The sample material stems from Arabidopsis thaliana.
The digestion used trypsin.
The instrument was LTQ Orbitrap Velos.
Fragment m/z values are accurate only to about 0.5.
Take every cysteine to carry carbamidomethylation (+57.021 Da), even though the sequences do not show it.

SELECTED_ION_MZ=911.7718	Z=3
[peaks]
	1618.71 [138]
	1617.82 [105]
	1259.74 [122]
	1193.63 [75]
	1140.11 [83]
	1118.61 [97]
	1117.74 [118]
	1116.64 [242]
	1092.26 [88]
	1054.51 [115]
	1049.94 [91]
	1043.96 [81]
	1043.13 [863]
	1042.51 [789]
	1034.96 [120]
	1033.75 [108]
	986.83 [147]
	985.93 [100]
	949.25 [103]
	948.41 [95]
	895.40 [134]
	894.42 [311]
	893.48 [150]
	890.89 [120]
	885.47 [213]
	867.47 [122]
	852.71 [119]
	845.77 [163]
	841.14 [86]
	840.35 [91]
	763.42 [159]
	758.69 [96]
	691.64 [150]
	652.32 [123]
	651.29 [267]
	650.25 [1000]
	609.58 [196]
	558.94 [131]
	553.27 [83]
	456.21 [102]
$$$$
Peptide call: ASNQSFQQYGNQYTPAGQLPPPPSR (very likely, 90%)
Modifications: none
Elemental formula: C120H177N35O39
Theoretical neutral mass: 2732.2943 Da
Precursor error: -0.3 ppm
Backbone bonds with an ion: 9 of 24
Measured neutral mass: 2732.294 Da
Annotated peaks:
y4	456.21
y5	553.27
y11 2+	558.94
y12 2+	609.58
y6	650.25
y6 isotope	651.29
b13 2+	758.69
y7	763.42
y16 2+	840.35
b16 2+	893.48
y9	948.41
b18 2+ or y18 2+	985.93
b19-H2O 2+	1033.75
b19 2+	1042.51
y19 2+	1049.94
b9	1054.51
y11	1116.64
y11 isotope	1117.74
b14	1617.82